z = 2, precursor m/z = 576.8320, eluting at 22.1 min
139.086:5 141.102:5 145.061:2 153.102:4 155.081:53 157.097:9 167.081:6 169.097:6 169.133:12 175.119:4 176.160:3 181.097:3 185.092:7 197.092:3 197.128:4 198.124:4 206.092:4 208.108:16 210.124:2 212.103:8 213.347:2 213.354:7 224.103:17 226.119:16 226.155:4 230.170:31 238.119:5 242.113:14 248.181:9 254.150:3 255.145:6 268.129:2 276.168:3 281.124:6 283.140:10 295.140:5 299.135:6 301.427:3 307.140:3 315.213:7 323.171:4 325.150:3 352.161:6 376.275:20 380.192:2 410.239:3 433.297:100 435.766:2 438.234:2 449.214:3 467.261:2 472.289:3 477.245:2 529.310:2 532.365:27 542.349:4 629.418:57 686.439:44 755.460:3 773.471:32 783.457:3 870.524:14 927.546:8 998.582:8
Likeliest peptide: GPAGPSGPVGK[TMT6plex] - 99%
Modified residues: a TMT 6/10/11-plex tag on K11 | Elemental formula: C48[13C]4H86N13[15N]O15 | Calculated monoisotopic mass: 1151.6502 Da | Share of listed intensity explained: 82% | Backbone bonds with an ion: 9 of 10 | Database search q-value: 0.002 | Taxon: Mus musculus
Ions assigned: 433.297 -> y(2), 629.418 -> y(4), 155.081 -> b(2), 686.439 -> y(5), 773.471 -> y(6), 230.170 -> intact tag, 532.365 -> y(3), 376.275 -> y(1), 224.103 -> int. GPS-H2O, 208.108 -> b(3)-H2O, 226.119 -> b(3), 242.113 -> int. GPS, 870.524 -> y(7), 169.133 -> int. PV-CO, 283.140 -> b(4), 157.097 -> int. VG, 998.582 -> y(9), 927.546 -> y(8), 185.092 -> int. PS, 299.135 -> int. GPSG, 167.081 -> int. PS-H2O, 255.145 -> a(4), 169.097 -> int. PA, 141.102 -> int. PA-CO, 198.124 -> a(3), 323.171 -> int. PAGP, 197.128 -> int. PV, 449.214 -> b(6)-H2O, 254.150 -> int. GPV, 755.460 -> y(6)-H2O, 380.192 -> b(5), 435.766 -> y(7)^2, 438.234 -> int. PSGPV, 145.061 -> int. SG

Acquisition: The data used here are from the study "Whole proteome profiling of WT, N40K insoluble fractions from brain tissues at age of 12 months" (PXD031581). The sample was prepared from Mus musculus. The sample: run type: fraction series; material: hippocampus; time: 12 months of age; extract: RIPA-insoluble fraction (8 M urea, 2% SDS); tmt mix: wild type and N40K transgenic; fraction: 29. Digestion of the proteins employed trypsin. Precursors were fragmented using HCD; instrument: Q Exactive HF.